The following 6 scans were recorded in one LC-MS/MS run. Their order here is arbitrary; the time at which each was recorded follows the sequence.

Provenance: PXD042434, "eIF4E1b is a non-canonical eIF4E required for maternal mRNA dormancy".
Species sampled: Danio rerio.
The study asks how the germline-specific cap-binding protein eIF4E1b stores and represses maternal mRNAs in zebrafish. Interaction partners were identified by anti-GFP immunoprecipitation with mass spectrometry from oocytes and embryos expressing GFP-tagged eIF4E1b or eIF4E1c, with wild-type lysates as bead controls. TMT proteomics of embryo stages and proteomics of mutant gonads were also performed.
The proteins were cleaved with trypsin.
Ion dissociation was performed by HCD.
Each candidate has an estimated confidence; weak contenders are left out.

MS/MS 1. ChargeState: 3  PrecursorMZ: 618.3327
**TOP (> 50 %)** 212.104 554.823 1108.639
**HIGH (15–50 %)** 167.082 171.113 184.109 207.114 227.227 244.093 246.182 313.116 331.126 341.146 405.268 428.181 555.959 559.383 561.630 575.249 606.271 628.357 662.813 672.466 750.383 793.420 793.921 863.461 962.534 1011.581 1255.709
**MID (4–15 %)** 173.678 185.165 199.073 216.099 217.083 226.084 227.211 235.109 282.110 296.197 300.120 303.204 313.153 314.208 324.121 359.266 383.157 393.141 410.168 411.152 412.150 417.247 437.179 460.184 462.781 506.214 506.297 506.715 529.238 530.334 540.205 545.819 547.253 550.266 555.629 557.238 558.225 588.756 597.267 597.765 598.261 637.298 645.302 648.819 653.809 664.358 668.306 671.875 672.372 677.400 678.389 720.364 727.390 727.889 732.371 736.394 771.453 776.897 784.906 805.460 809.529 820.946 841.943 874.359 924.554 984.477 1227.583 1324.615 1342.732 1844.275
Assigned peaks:
mz,ion
246.182,y2 +VK
359.266,y3 +L
559.383,y5 +SL
672.466,y6 +L
809.529,y7 +H
405.268,y7(2+)
924.554,y8 +D
462.781,y8(2+)
1011.581,y9 +S
506.297,y9(2+)
1108.639,y10 +P
554.823,y10(2+)
1255.709,y11 +F
628.357,y11(2+)
1342.732,y12 +S
671.875,y12(2+)
736.394,y13(2+) +E
793.420,y14(2+) +N
841.943,y15(2+) +P
561.630,y15(3+)
171.113,b2 +GL
545.819,y10-H2O(2+)
727.390,y13-H2O(2+)
727.889,y13-NH3(2+)
784.906,y14-NH3(2+)
282.110,internal-PSD-H2O
296.197,internal-LSL-H2O
300.120,internal-PSD
313.116,internal-NES-H2O
314.208,internal-LSL
331.126,internal-NES
341.146,internal-PNE
428.181,internal-PNES
437.179,internal-PSDH
550.266,internal-PSDHL
575.249,internal-PNESF
637.298,internal-PSDHLS
793.921,y14(2+) iso1
Peptide candidates:
1. GLPNESFPSDHLSLLVK | 99%
RT: 82.7 min

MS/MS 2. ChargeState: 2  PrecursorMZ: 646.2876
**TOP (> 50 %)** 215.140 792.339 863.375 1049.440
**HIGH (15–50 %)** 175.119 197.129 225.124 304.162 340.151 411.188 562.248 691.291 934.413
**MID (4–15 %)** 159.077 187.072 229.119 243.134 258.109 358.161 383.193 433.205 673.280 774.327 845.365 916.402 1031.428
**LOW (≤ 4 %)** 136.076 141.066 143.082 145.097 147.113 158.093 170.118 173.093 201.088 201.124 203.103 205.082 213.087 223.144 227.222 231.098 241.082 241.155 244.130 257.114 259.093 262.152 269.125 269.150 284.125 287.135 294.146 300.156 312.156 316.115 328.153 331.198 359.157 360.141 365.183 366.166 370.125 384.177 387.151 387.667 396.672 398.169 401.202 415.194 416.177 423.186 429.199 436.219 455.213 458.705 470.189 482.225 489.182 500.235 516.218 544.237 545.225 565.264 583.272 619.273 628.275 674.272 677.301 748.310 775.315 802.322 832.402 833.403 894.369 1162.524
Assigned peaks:
mz,ion
175.119,y1 +R
304.162,y2 +E
433.205,y3 +E
562.248,y4 +E
691.291,y5 +E
792.339,y6 +T
396.672,y6(2+)
863.375,y7 +A
934.413,y8 +A
1049.440,y9 +D
1162.524,y10 +L
243.134,b2 +EL
358.161,b3 +D
429.199,b4 +A
500.235,b5 +A
158.093,y1-NH3
287.135,y2-NH3
415.194,y3-H2O
416.177,y3-NH3
544.237,y4-H2O
545.225,y4-NH3
673.280,y5-H2O
774.327,y6-H2O
775.315,y6-NH3
387.667,y6-H2O(2+)
845.365,y7-H2O
423.186,y7-H2O(2+)
916.402,y8-H2O
458.705,y8-H2O(2+)
1031.428,y9-H2O
516.218,y9-H2O(2+)
225.124,b2-H2O
340.151,b3-H2O
411.188,b4-H2O
482.225,b5-H2O
583.272,b6-H2O
215.140,a2
401.202,a4
143.082,internal-AA
145.097,internal-AT-CO
159.077,internal-DA-CO
173.093,internal-AT
187.072,internal-DA
201.124,internal-LD-CO
203.103,internal-TE-CO
213.087,internal-TE-H2O
229.119,internal-LD
231.098,internal-TE
241.082,internal-EE-H2O
244.130,internal-AAT
258.109,internal-DAA
259.093,internal-EE
300.156,internal-LDA
359.157,internal-DAAT
360.141,internal-TEE
489.182,internal-TEEE
Peptide candidates:
1. ELDAATEEEER | 99%
RT: 33.1 min

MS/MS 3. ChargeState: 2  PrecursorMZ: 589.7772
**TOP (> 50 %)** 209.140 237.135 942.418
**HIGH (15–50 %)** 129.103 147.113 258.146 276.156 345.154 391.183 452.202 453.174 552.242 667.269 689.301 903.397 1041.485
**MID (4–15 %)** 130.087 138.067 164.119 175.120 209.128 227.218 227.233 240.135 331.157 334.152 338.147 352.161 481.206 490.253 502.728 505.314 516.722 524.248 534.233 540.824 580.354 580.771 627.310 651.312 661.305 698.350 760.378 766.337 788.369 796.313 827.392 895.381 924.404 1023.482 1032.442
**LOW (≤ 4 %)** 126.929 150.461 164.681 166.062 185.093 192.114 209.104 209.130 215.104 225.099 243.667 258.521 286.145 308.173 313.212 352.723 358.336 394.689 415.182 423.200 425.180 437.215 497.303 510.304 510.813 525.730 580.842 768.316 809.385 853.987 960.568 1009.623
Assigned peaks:
mz,ion
147.113,y1 +K
276.156,y2 +E
391.183,y3 +D
490.253,y4 +V
627.310,y5 +H
698.350,y6 +A
827.392,y7 +E
942.418,y8 +D
1041.485,y9 +V
237.135,b2 +HV
352.161,b3 +D
481.206,b4 +E
552.242,b5 +A
689.301,b6 +H
345.154,b6(2+)
788.369,b7 +V
394.689,b7(2+)
903.397,b8 +D
452.202,b8(2+)
1032.442,b9 +E
516.722,b9(2+)
129.103,y1-H2O
130.087,y1-NH3
258.146,y2-H2O
809.385,y7-H2O
924.404,y8-H2O
1023.482,y9-H2O
334.152,b3-H2O
534.233,b5-H2O
209.140,a2
524.248,a5
661.305,a6
760.378,a7
580.771,parent-H2O(2+)
209.104,internal-AH
215.104,internal-VD
308.173,internal-AHV
338.147,internal-EAH
415.182,internal-VDEA
423.200,internal-AHVD
437.215,internal-EAHV
453.174,internal-DEAH
Peptide candidates:
1. HVDEAHVDEK | 99%
RT: 9.3 min

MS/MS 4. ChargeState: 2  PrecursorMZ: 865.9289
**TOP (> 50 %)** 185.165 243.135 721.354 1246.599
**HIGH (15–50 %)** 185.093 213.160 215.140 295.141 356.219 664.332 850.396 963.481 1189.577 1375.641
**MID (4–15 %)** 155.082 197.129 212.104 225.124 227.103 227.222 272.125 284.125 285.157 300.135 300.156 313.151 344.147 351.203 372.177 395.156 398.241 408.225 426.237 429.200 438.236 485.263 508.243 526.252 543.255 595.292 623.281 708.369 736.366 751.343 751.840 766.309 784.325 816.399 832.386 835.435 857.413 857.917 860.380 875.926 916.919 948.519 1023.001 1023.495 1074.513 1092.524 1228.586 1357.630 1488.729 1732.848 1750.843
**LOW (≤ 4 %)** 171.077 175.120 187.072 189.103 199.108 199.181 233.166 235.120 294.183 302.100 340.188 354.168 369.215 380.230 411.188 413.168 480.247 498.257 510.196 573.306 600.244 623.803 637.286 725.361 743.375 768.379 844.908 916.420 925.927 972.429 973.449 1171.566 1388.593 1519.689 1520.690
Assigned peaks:
mz,ion
294.183,y2 +FK
351.203,y3 +G
438.236,y4 +S
664.332,y6 +PE
721.354,y7 +G
850.396,y8 +E
963.481,y9 +I
1092.524,y10 +E
1189.577,y11 +P
595.292,y11(2+)
1246.599,y12 +G
623.803,y12(2+)
1375.641,y13 +E
1488.729,y14 +L
243.135,b2 +LE
356.219,b3 +L
485.263,b4 +E
768.379,b7 +GPE
832.386,y8-H2O
1074.513,y10-H2O
1171.566,y11-H2O
1228.586,y12-H2O
1357.630,y13-H2O
225.124,b2-H2O
215.140,a2
857.413,parent-NH3(2+)
155.082,internal-GP
187.072,internal-EG
199.108,internal-PE-CO
227.103,internal-PE
284.125,internal-EGP
300.156,internal-LEG
340.188,internal-PEI
354.168,internal-ELE-H2O
372.177,internal-ELE
413.168,internal-EGPE
429.200,internal-ELEG
526.252,internal-PEIEG
857.917,parent-NH3(2+) iso1
Peptide candidates:
1. LELEGPEIEGPESGFK | 99%
RT: 82.8 min

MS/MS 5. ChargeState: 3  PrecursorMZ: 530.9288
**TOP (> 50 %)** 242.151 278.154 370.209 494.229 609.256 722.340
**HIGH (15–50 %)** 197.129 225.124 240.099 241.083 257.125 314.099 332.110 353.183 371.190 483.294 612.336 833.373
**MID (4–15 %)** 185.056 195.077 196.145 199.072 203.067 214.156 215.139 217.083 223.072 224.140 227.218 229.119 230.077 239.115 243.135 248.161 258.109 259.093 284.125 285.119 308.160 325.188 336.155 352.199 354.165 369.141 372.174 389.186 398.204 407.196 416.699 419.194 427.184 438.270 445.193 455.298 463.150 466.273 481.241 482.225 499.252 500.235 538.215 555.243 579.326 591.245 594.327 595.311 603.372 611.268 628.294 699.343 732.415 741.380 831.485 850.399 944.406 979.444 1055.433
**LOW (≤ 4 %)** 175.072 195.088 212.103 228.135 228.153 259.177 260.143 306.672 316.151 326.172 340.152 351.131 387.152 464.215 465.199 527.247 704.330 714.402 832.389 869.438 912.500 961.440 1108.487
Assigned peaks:
mz,ion
278.154,y2 +MK
407.196,y3 +E
494.229,y4 +S
609.256,y5 +D
722.340,y6 +L
850.399,y7 +Q
979.444,y8 +E
1108.487,y9 +E
242.151,b2 +IQ
370.209,b3 +Q
483.294,b4 +L
612.336,b5 +E
741.380,b6 +E
869.438,b7 +Q
260.143,y2-H2O
389.186,y3-H2O
591.245,y5-H2O
704.330,y6-H2O
832.389,y7-H2O
833.373,y7-NH3
416.699,y7-H2O(2+)
961.440,y8-H2O
224.140,b2-H2O
225.124,b2-NH3
352.199,b3-H2O
353.183,b3-NH3
594.327,b5-H2O
595.311,b5-NH3
214.156,a2
455.298,a4
175.072,internal-DS-CO
185.056,internal-DS-H2O
199.072,internal-SE-H2O
203.067,internal-DS
215.139,internal-LE-CO
217.083,internal-SE
229.119,internal-LD
240.099,internal-EQ-H2O
241.083,internal-EE-H2O
243.135,internal-LE
257.125,internal-QQ
258.109,internal-EQ
259.093,internal-EE
314.099,internal-DSE-H2O
316.151,internal-LDS
332.110,internal-DSE
369.141,internal-EEQ-H2O
387.152,internal-EEQ
445.193,internal-LDSE
463.150,internal-DSEM
499.252,internal-QQLE
500.235,internal-QLEE
Peptide candidates:
1. IQQLEEQLDSEMK | 99%
RT: 69.7 min

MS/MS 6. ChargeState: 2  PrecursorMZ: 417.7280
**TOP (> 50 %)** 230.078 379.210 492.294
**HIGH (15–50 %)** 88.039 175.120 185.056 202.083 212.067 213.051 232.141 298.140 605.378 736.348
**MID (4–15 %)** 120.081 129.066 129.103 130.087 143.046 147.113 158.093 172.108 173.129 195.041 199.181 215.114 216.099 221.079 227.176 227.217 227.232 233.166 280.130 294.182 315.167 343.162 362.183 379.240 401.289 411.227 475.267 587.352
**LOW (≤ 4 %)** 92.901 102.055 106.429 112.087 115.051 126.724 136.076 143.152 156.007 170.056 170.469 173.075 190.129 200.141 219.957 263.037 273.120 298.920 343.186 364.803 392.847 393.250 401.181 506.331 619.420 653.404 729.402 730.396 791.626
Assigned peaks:
mz,ion
175.120,y1 +R
232.141,y2 +G
379.210,y3 +F
492.294,y4 +L
605.378,y5 +I
230.078,b2 +DN
343.162,b3 +I
158.093,y1-NH3
215.114,y2-NH3
362.183,y3-NH3
475.267,y4-NH3
212.067,b2-H2O
213.051,b2-NH3
88.039,a1
202.083,a2
315.167,a3
199.181,internal-IL-CO
227.176,internal-IL
112.087,Imm-R-NH3
120.081,Imm-F
Peptide candidates:
1. DNILFGR | 99%
RT: 66.4 min